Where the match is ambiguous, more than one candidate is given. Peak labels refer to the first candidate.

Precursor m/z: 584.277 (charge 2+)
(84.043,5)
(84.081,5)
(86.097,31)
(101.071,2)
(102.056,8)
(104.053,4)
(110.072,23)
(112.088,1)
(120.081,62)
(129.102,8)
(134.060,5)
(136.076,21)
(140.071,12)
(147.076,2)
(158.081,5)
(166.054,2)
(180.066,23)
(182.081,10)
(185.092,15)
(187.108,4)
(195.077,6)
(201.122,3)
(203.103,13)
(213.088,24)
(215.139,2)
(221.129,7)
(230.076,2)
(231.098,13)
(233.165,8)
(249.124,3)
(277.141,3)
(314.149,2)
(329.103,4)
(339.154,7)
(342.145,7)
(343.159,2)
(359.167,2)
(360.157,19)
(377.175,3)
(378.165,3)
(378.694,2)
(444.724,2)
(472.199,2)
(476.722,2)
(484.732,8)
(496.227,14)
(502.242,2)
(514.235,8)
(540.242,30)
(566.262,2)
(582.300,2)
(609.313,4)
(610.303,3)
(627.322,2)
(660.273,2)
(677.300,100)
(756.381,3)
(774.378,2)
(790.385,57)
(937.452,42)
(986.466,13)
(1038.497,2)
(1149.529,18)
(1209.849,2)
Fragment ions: 84.043 [imm. E-18]; 86.097 [imm. L/I]; 102.056 [a1]; 110.072 [imm. H]; 112.088 [imm. R-17]; 120.081 [imm. F]; 136.076 [imm. Y]; 182.081 [y1]; 203.103 [a2]; 213.088 [b2-18]; 221.129 [internal TF-28]; 231.098 [b2]; 249.124 [internal TF]; 339.154 [y5^2]; 359.167 [internal RSD]; 360.157 [b3-18]; 378.165 [b3]; 484.732 [b8-18^2]; 496.227 [internal HRSD]; 540.242 [y4]; 610.303 [b5-18]; 660.273 [y5-17]; 677.300 [y5]; 790.385 [y6]; 937.452 [y7]; 986.466 [b8]; 1038.497 [y8]
Candidate sequences:
  ETFLHRSDY (prob. 0.99)
Modified residues: none | Chemical formula: C52H74N14O17 | Theoretical neutral mass: 1166.5356 Da | Explained intensity: 74% | Bonds covered: 6 of 8 | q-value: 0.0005 | From protein: Zinc finger protein 318 (ZNF318, Q5VUA4) | Position in protein: 228-236 | Taxon: Homo sapiens | Residues the ladder does not order: R6-D8

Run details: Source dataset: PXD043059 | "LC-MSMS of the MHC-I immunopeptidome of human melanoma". Taxonomy: Homo sapiens. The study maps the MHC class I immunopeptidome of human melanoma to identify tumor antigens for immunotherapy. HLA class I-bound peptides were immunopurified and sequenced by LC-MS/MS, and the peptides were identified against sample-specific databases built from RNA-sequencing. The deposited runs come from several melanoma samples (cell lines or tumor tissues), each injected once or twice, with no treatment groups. The sample: extract: MHC class I immunoprecipitated peptides. Protease treatment was omitted before the peptides were measured. Tandem mass spectra were obtained on orbitrap.